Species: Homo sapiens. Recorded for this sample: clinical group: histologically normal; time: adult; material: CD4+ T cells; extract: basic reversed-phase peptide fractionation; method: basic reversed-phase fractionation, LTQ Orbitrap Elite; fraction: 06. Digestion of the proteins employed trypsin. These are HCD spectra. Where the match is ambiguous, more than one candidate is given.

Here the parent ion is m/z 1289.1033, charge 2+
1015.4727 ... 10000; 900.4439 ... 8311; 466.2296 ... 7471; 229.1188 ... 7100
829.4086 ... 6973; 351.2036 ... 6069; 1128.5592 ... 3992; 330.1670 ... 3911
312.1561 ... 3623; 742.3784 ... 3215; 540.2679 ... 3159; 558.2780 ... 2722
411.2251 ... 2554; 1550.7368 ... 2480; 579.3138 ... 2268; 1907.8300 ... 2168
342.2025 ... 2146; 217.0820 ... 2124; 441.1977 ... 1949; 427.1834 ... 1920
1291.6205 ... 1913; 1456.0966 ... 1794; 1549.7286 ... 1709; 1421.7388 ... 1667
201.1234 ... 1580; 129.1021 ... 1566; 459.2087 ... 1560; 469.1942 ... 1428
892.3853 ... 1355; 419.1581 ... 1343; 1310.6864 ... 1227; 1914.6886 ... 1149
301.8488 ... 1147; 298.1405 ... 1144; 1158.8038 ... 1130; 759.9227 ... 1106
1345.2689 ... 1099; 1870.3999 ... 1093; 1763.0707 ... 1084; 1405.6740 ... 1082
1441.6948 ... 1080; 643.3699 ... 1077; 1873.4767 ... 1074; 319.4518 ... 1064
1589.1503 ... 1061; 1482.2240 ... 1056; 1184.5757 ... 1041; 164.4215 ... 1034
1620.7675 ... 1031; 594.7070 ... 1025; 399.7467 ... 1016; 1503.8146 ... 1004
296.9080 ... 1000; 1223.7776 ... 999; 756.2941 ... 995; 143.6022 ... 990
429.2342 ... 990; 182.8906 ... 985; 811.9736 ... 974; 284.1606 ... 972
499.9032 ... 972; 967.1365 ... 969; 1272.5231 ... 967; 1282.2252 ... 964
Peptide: VELSEINGDAGSNYIN(+0.98)ASYIDGFK
Match confidence: near certain
Precursor error: +0.1 ppm; Explained intensity: 66%; Bonds covered: 16 of 23; Protein match: Receptor-type tyrosine-protein phosphatase C (PTPRC, P08575); Taxon: Homo sapiens; Observed mass: 2576.192 Da
Fragment matches: y3 351.2036, y4 466.2296, y5 579.3138, y6 742.3784, y7 829.4086, y8 900.4439, y9 1015.4727, y10 1128.5592, y11 1291.6205, y12 1405.6740, y14 1549.7286, y15 1620.7675, b2 229.1188, b3 342.2025, b4 429.2342, b5 558.2780, y1-H2O 129.1021, b4-H2O 411.2251, b5-H2O 540.2679, a2 201.1234, int(SE) 217.0820, int(ELS-H2O) 312.1561, int(ELS) 330.1670, int(ELSE) 459.2087, y14 isotope 1550.7368